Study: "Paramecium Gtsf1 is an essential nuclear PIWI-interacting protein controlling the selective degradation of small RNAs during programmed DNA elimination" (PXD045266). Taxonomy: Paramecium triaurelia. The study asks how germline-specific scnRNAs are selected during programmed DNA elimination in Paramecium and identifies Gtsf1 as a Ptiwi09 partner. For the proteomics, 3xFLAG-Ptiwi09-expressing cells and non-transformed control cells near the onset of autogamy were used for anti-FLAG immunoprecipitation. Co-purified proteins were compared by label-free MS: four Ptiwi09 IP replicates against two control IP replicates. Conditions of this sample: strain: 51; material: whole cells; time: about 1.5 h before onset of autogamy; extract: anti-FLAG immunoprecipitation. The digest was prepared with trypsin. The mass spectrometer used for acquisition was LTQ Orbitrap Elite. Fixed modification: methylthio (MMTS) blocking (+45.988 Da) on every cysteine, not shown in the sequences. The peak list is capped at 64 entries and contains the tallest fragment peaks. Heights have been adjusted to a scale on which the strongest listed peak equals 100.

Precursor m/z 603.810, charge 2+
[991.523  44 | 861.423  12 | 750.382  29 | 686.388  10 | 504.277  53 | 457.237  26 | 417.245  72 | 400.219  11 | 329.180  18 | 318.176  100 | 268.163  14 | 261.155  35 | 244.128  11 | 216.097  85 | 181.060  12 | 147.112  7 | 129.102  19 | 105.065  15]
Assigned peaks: 129.102 = y1-H2O+ | 147.112 = y1+ | 216.097 = b2+ | 244.128 = y2-NH3+ | 261.155 = y2+ | 318.176 = y3+ | 329.180 = b3+ | 400.219 = y4-NH3+ | 417.245 = y4+ | 457.237 = b4+ | 504.277 = y5+ | 750.382 = y7+ | 991.523 = y9+
Match: SQLQM(ox)VSVGNK
Posterior probability: 99%
Theoretical neutral mass: 1205.6074 Da
Cleavages seen: 8 of 10
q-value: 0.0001
Measured neutral mass: 1205.605 Da